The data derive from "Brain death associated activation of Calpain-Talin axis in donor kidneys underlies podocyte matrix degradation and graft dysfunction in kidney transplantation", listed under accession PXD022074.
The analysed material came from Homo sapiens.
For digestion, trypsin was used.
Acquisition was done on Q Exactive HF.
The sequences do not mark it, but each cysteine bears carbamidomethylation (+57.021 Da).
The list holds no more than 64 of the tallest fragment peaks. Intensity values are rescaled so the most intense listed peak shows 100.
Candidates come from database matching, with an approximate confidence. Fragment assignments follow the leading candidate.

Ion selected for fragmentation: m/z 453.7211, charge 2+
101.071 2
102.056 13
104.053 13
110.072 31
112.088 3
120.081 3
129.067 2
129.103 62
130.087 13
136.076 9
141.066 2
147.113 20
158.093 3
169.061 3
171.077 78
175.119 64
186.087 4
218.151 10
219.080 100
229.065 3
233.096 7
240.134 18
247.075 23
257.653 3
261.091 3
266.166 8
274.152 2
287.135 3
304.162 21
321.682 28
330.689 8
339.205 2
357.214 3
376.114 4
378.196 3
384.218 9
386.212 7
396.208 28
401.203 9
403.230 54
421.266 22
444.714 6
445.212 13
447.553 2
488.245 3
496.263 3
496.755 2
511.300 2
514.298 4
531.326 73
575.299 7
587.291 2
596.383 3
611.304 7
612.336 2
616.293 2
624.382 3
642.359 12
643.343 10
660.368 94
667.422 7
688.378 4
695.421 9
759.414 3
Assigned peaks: 175.119 -> y1 | 304.162 -> y2 | 403.230 -> y3 | 531.326 -> y4 | 266.166 -> y4^2 | 660.368 -> y5 | 330.689 -> y5^2 | 396.208 -> y6^2 | 247.075 -> b2 | 376.114 -> b3 | 158.093 -> y1-17 | 287.135 -> y2-17 | 514.298 -> y4-17 | 257.653 -> y4-17^2 | 642.359 -> y5-18 | 643.343 -> y5-17 | 321.682 -> y5-18^2 | 229.065 -> b2-18 | 219.080 -> a2 | 444.714 -> p-18^2 | 445.212 -> p-17^2 | 233.096 -> int ME-28 | 261.091 -> int ME | 339.205 -> int EKV-18 | 357.214 -> int EKV | 102.056 -> Imm-E | 104.053 -> Imm-M | 112.088 -> Imm-R-17
Leading candidate: DMEKVER
Match confidence: 0.99
Next best: none
Modifications: none
Elemental formula: C36H63N11O14S
Precursor error: -0.0 ppm
Explained intensity: 62%
Protein: Pleckstrin homology domain-containing family A member 7 (PLEKHA7, Q6IQ23)
Position in protein: 292-298
Species: Homo sapiens
Observed mass: 905.428 Da
Residues the ladder does not order: none